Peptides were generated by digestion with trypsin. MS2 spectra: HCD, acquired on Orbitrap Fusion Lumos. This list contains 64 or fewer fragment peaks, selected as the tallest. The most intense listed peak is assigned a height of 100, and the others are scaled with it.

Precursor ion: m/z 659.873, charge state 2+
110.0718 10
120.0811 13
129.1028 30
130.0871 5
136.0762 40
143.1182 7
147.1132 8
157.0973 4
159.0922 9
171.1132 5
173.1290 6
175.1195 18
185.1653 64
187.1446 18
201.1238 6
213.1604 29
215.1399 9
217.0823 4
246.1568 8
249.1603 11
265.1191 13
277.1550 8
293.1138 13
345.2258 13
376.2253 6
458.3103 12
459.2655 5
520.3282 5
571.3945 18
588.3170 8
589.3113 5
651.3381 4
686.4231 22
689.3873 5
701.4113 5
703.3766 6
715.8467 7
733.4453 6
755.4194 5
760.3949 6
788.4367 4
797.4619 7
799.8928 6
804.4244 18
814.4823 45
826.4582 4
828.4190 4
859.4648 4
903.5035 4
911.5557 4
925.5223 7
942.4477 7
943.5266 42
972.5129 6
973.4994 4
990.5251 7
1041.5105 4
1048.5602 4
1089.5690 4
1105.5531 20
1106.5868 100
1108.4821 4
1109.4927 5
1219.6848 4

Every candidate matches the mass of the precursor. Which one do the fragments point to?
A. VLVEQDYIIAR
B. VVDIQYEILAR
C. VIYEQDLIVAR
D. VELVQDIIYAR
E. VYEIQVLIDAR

VIYEQDLIVAR (C). Counting the matched b and y ions gives 5 for A, 3 for B, 11 for C, 3 for D and 5 for E.

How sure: 0.99
Ion assignments:
136.0762: imm Y
143.1182: int. VA-CO
171.1132: int. VA
175.1195: y1
185.1653: a2
213.1604: b2
246.1568: y2
249.1603: int. IY-CO
265.1191: int. YE-CO
277.1550: int. IY
293.1138: int. YE
345.2258: y3
376.2253: b3
458.3103: y4
571.3945: y5
686.4231: y6
797.4619: y7-NH3
814.4823: y7
925.5223: y8-H2O
943.5266: y8
1089.5690: y9-NH3
1106.5868: y9